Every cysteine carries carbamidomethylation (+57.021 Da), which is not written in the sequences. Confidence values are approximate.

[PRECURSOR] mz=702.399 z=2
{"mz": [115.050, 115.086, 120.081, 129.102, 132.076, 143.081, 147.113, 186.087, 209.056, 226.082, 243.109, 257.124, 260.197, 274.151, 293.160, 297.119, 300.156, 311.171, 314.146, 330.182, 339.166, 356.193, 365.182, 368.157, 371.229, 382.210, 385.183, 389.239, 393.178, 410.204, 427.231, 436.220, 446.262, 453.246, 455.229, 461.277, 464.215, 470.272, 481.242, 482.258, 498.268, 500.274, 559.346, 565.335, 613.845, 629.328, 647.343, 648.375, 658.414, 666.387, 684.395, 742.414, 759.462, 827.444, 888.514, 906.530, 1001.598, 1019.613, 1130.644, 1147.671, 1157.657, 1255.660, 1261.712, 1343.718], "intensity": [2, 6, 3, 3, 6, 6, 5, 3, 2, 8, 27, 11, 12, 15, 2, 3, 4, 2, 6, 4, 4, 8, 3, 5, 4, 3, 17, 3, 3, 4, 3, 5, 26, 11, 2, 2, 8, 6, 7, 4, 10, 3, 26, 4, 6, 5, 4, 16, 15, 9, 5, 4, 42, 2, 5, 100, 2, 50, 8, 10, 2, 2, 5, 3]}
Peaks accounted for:
147.113 y1 +K
260.197 y2 +L
389.239 y3 +E
446.262 y4 +G
559.346 y5 +L
658.414 y6 +V
759.462 y7 +T
906.530 y8 +F
1019.613 y9 +L
1147.671 y10 +Q
1261.712 y11 +N
143.081 b2 +AA
257.124 b3 +N
385.183 b4 +Q
498.268 b5 +L
129.102 y1-H2O
371.229 y3-H2O
888.514 y8-H2O
1001.598 y9-H2O
1130.644 y10-NH3
565.335 y10-H2O 2+
368.157 b4-NH3
481.242 b5-NH3
827.444 b8-H2O
115.086 a2
470.272 a5
186.087 int AN
243.109 int NQ
300.156 int LGE
314.146 int ANQ
356.193 int NQL
427.231 int ANQL
461.277 int LFTV
120.081 immonium F
Peptide matches:
#1 AANQLFTVLGELK: 0.99
Elemental formula: C64H106N16O19
Intensity explained: 75%
Backbone bonds with an ion: 11 of 12
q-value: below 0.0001
Protein match: Probable conserved ATP-binding protein ABC transporter (Rv3197, O53343)
Location: 55-67
Protein's organism: Mycobacterium tuberculosis
Measured neutral mass: 1402.783 Da
Order taken from the database: none

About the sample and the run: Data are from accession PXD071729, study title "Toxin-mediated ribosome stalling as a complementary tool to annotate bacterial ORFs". Sample from Mycobacterium tuberculosis H37Rv. Digest: trypsin. The instrument was Orbitrap Eclipse.